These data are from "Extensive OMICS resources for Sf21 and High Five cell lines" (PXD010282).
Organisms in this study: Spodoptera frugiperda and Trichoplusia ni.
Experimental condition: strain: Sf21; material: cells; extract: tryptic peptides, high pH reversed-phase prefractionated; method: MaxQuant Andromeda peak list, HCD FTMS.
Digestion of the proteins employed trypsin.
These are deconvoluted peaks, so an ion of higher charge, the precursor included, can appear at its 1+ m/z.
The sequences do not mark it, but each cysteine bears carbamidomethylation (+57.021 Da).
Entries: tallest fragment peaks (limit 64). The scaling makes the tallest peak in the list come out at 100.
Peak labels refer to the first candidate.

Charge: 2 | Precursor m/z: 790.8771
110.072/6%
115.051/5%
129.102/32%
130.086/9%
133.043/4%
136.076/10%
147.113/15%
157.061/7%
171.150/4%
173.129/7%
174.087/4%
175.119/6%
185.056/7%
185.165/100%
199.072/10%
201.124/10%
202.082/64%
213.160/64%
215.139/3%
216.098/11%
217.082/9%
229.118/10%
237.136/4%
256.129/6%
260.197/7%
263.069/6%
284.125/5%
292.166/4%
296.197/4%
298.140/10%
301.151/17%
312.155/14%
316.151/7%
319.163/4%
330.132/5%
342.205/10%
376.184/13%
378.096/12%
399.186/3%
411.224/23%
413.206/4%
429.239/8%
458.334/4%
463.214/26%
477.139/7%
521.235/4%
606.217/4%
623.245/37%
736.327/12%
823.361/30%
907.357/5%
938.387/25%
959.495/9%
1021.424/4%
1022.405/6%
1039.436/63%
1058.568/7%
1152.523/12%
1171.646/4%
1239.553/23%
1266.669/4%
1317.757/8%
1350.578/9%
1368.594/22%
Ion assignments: 147.113: y1; 319.163: y3; 376.184: y4; 463.214: y5; 623.245: y6; 736.327: y7; 823.361: y8; 938.387: y9; 1039.436: y10; 1152.523: y11; 1239.553: y12; 1368.594: y13; 213.160: b2; 342.205: b3; 429.239: b4; 129.102: y1-H2O; 130.086: y1-NH3; 301.151: y3-H2O; 606.217: y6-NH3; 1021.424: y10-H2O; 1022.405: y10-NH3; 1350.578: y13-H2O; 411.224: b4-H2O; 185.165: a2; 115.051: int(GG); 173.129: int(SI-CO); 199.072: int(ES-H2O); 201.124: int(SI); 202.082: int(SGG); 215.139: int(IT); 217.082: int(ES); 229.118: int(VE); 298.140: int(VES-H2O); 316.151: int(VES); 133.043: imm(C(cam))
Ranking:
1. IVESITDSICSGGDK (99%)
Formula: C64H109N17O27S | Bonds covered: 12 of 14 | Neutral mass: 1579.740 Da | Residues the ladder does not order: I1-V2, G13-D14